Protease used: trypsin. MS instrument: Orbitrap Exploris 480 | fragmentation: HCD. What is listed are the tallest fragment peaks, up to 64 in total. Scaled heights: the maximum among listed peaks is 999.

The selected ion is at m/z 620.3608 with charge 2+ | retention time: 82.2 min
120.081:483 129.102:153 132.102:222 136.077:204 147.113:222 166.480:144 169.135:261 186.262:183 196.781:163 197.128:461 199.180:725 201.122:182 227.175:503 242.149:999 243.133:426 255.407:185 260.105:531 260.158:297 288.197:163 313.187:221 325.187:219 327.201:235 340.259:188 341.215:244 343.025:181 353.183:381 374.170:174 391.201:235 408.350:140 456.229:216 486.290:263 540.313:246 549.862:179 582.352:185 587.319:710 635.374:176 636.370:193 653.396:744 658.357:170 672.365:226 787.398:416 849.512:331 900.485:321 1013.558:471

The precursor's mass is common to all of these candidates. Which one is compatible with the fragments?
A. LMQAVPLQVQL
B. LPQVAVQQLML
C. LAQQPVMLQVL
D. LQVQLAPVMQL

Choice D, LQVQLAPVMQL. Matched b and y ions per candidate: 2 for A, 1 for B, 2 for C and 10 for D.

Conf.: 0.99
Ion assignments: 132.102: y1, 260.158: y2, 391.201: y3, 587.319: y5, 658.357: y6, 242.149: b2, 341.215: b3, 582.352: b5, 653.396: b6, 849.512: b8, 243.133: y2-NH3, 374.170: y3-NH3, 636.370: b6-NH3, 313.187: int QLA, 456.229: int PVMQ